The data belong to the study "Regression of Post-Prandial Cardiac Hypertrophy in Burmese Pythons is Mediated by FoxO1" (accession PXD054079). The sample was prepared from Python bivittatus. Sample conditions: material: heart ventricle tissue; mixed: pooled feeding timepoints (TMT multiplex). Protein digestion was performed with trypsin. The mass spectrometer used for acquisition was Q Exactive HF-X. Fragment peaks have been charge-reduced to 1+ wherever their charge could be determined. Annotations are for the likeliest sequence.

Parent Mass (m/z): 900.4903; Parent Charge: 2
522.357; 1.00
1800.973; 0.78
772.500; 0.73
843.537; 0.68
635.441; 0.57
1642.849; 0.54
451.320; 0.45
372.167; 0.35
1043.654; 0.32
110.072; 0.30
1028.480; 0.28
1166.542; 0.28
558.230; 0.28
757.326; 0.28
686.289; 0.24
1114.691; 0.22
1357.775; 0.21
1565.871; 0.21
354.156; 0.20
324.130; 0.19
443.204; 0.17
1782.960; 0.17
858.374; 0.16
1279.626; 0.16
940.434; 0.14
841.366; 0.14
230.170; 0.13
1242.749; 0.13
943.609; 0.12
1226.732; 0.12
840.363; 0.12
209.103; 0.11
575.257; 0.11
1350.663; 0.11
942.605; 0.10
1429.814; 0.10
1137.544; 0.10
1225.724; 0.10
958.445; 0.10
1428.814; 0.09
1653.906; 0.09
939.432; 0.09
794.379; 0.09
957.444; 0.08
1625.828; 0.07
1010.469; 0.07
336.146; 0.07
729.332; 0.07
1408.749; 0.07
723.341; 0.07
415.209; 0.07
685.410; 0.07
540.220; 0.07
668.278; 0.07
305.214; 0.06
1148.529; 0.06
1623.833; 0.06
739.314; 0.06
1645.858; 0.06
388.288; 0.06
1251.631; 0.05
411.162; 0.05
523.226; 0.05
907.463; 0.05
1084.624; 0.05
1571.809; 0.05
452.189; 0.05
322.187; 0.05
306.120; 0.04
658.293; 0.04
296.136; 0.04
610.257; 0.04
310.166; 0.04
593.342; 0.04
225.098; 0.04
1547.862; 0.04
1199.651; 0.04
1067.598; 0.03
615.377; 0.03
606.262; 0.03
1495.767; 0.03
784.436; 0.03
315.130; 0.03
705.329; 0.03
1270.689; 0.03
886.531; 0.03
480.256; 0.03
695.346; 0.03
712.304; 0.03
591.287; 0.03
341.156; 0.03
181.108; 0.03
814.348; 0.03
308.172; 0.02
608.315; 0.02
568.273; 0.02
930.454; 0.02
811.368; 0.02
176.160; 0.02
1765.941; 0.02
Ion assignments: y1 +K[TMTpro] at 451.320; y2 +A at 522.357; y3 +I at 635.441; y4 +H at 772.500; y5 +A at 843.537; y6 +V at 942.605; y7 +T at 1043.654; y8 +A at 1114.691; y9 +Q at 1242.749; y10 +D at 1357.775; y11 +A at 1428.814; y12 +H at 1565.871; b3 +FSH at 372.167; b4 +A at 443.204; b5 +D at 558.230; b6 +Q at 686.289; b7 +A at 757.326; b8 +T at 858.374; b9 +V at 957.444; b10 +A at 1028.480; y9-17 at 1225.724; y12-18 at 1547.862; b3-18 at 354.156; b5-18 at 540.220; b6-18 at 668.278; b7-18 at 739.314; b8-18 at 840.363; b9-18 at 939.432; b10-18 at 1010.469; a4 at 415.209; a6 at 658.293; a7 at 729.332; internal HA-28 at 181.108; internal HA at 209.103; internal SH at 225.098; internal SHA at 296.136; internal VAH at 308.172; internal ADQ at 315.130; internal AHI at 322.187; internal HAD at 324.130; internal SHAD at 411.162; internal HADQ at 452.189; H immonium at 110.072; whole tag at 305.214; y6 iso1 at 943.609; b9 iso1 at 958.445; y9-17 iso1 at 1226.732; y11 iso1 at 1429.814
Peptide: FSHADQATVAHIAK[TMTpro] [0.99]
PTMs: a TMTpro tag on K14
Theoretical neutral mass: 1798.9651 Da
Matched intensity: 67%
Protein: Alpha-fetoprotein-like (LOC103063227, A0A9F5IVF7)
Position in protein: 251-264
Neutral mass: 1798.966 Da
Order not fixed by the main ion series: F1-S2